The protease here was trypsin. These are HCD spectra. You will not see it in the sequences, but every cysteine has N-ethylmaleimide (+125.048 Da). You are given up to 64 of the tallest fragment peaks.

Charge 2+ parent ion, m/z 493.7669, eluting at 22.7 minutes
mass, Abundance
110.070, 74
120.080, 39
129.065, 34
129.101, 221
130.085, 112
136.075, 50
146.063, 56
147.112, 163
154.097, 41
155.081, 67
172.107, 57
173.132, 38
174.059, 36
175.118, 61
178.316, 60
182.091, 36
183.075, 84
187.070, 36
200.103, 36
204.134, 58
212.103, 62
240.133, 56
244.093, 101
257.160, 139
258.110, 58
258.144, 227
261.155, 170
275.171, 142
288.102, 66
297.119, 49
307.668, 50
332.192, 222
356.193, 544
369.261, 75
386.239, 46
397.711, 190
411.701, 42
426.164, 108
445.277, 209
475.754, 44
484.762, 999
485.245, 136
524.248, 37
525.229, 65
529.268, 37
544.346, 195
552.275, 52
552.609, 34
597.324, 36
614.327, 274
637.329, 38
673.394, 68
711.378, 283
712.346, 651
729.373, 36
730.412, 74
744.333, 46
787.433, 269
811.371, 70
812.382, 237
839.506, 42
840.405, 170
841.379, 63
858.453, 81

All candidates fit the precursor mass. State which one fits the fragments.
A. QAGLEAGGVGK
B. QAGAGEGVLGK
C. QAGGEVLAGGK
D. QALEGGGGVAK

Select C (QAGGEVLAGGK). Count of matched b and y ions: 7 for A, 7 for B, 12 for C and 5 for D.

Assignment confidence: almost certain, 99%
Ions assigned:
147.112,y1+
204.134,y2+
261.155,y3+
332.192,y4+
445.277,y5+
544.346,y6+
673.394,y7+
730.412,y8+
787.433,y9+
858.453,y10+
200.103,b2+
840.405,b10+
129.101,y1-H2O+
130.085,y1-NH3+
182.091,b2-H2O+
183.075,b2-NH3+
297.119,b4-NH3+
426.164,b5-NH3+
524.248,b6-H2O+
525.229,b6-NH3+
637.329,b7-H2O+
172.107,a2+
484.762,parent-H2O++
485.245,parent-NH3++
129.065,AG internal
187.070,GE internal
244.093,GGE internal